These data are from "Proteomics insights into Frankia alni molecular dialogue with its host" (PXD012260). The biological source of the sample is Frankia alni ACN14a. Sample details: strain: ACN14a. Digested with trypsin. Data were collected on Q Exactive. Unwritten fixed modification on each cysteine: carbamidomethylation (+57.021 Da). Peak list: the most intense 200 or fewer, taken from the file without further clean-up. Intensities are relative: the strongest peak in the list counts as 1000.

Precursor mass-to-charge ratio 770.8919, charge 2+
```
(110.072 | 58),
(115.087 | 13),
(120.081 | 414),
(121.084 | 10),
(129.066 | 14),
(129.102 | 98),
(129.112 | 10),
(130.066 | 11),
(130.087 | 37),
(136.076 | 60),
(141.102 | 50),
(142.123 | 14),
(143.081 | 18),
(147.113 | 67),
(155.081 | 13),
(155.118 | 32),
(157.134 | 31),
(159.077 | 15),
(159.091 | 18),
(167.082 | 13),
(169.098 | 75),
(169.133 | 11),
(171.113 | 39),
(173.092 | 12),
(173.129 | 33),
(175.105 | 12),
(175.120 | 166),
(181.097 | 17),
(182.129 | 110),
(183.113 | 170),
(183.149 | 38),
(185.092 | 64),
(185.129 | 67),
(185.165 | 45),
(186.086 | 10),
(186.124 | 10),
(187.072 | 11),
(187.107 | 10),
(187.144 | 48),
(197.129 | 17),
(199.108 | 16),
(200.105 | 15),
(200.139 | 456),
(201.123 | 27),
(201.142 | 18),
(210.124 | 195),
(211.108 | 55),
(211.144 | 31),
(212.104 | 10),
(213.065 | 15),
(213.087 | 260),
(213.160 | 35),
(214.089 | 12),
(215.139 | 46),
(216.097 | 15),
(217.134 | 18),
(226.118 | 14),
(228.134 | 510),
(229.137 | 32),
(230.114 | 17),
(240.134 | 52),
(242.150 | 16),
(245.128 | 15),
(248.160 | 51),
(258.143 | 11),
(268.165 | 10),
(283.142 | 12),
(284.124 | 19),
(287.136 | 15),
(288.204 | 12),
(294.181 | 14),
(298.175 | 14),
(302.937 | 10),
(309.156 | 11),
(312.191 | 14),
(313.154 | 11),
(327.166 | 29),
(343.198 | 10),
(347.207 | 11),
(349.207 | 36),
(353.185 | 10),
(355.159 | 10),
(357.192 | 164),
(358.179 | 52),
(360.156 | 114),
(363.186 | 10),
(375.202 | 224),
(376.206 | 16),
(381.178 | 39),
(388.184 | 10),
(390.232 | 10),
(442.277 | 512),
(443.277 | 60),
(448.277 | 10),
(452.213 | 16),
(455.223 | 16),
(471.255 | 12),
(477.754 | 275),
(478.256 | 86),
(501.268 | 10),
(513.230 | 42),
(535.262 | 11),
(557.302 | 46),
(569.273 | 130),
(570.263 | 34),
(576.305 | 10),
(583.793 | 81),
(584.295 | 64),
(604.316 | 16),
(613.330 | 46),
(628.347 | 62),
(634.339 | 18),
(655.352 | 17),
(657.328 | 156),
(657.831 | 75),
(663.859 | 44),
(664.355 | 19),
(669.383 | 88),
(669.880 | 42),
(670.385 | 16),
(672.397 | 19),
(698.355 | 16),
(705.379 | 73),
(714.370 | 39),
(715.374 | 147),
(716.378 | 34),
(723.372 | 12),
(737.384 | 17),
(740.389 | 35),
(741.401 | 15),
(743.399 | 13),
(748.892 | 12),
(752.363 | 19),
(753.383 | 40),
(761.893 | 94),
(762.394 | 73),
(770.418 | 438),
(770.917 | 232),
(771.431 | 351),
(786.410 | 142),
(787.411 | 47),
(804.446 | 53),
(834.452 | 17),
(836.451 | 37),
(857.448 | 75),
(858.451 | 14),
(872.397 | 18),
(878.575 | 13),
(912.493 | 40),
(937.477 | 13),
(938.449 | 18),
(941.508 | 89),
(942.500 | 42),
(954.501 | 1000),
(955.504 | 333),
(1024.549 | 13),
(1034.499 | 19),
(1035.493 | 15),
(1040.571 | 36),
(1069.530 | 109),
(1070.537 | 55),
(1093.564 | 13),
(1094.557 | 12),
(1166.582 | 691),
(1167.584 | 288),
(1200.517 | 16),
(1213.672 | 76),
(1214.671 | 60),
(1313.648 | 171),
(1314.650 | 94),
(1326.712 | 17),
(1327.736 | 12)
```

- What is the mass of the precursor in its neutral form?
  (m/z − 1.00728) × 2 = 1539.769 Da.

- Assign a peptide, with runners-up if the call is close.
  {"QVFPDPAASADGPLR": "99%"}

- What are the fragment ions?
  internal AA-CO 115.087
immonium F 120.081
immonium F iso1 121.084
internal PA-CO 141.102
internal AA 143.081
internal GP 155.081
internal AS 159.077
internal PA 169.098
y1 175.120
internal PL-CO 183.149
internal PD-CO 185.092
internal AD 187.072
a2 200.139
a2 iso1 201.142
b2-H2O 210.124
b2-NH3 211.108
internal PL 211.144
internal AAS-H2O 212.104
internal PD 213.087
internal PD iso1 214.089
internal FP-CO 217.134
b2 228.134
b2 iso1 229.137
internal AAS 230.114
internal PAA 240.134
internal FP 245.128
internal GPL 268.165
internal DPA 284.124
y2 288.204
internal PAAS 327.166
a3 347.207
internal DPAA 355.159
b3-H2O 357.192
b3-NH3 358.179
internal FPD 360.156
b3 375.202
b3 iso1 376.206
internal PDPA 381.178
y4 442.277
y4 iso1 443.277
internal PDPAA 452.213
y10²⁺ 477.754
y10²⁺ iso1 478.256
internal PAASAD 513.230
y11²⁺ 535.262
y5 557.302
b5-H2O 569.273
y12²⁺ 583.793
y12²⁺ iso1 584.295
y6 628.347
y13²⁺ 657.328
y13²⁺ iso1 657.831
y7 715.374
y7 iso1 716.378
p-H2O²⁺ 761.893
p-H2O²⁺ iso1 762.394
y8 786.410
y8 iso1 787.411
y9 857.448
y9 iso1 858.451
y10-NH3 937.477
y10 954.501
y10 iso1 955.504
y11 1069.530
y11 iso1 1070.537
y12 1166.582
y12 iso1 1167.584
y13 1313.648
y13 iso1 1314.650

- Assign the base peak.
  At m/z 954.501 the ion is y10, which denotes the last 10 residues (PAASADGPLR), charge 1+.

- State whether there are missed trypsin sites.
  No.

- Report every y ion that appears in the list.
  y1, y2, y4, y5, y6, y7, y8, y9, y10, y11, y12 and y13.

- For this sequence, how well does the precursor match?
  Calculated m/z 770.8914 implies an error of +0.7 ppm.